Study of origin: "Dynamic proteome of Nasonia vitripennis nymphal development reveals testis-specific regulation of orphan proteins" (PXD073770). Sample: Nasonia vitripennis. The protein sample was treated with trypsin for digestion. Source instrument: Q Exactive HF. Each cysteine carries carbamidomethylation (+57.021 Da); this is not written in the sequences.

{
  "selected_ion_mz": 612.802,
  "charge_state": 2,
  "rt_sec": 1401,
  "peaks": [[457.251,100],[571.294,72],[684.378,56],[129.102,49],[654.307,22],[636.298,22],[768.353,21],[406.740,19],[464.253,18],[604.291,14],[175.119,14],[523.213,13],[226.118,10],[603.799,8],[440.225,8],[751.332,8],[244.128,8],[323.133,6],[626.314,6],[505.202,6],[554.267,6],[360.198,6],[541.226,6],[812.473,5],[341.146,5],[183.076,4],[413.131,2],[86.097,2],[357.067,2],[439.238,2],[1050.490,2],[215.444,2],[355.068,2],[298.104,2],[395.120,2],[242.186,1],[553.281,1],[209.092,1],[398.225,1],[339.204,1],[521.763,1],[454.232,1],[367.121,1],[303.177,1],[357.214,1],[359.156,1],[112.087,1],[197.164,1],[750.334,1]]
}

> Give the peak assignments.
175.119 (y1+) | 303.177 (y2+) | 360.198 (y3+) | 457.251 (y4+) | 571.294 (y5+) | 684.378 (y6+) | 812.473 (y7+) | 406.740 (y7++) | 464.253 (y8++) | 521.763 (y9++) | 183.076 (b2+) | 298.104 (b3+) | 413.131 (b4+) | 541.226 (b5+) | 654.307 (b6+) | 768.353 (b7+) | 1050.490 (b10+) | 439.238 (y4-H2O+) | 440.225 (y4-NH3+) | 554.267 (y5-NH3+) | 398.225 (y7-NH3++) | 395.120 (b4-H2O+) | 523.213 (b5-H2O+) | 636.298 (b6-H2O+) | 750.334 (b7-H2O+) | 751.332 (b7-NH3+) | 626.314 (a6+) | 603.799 (precursor-H2O++) | 604.291 (precursor-NH3++) | 242.186 (internal-KL) | 244.128 (internal-DK) | 357.214 (internal-DKL) | 359.156 (internal-DDK) | 86.097 (imm L/I) | 112.087 (imm R-NH3)

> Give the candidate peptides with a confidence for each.
[-17.0265]-QADDKLNPGQR
Estimated confidence: high, 99%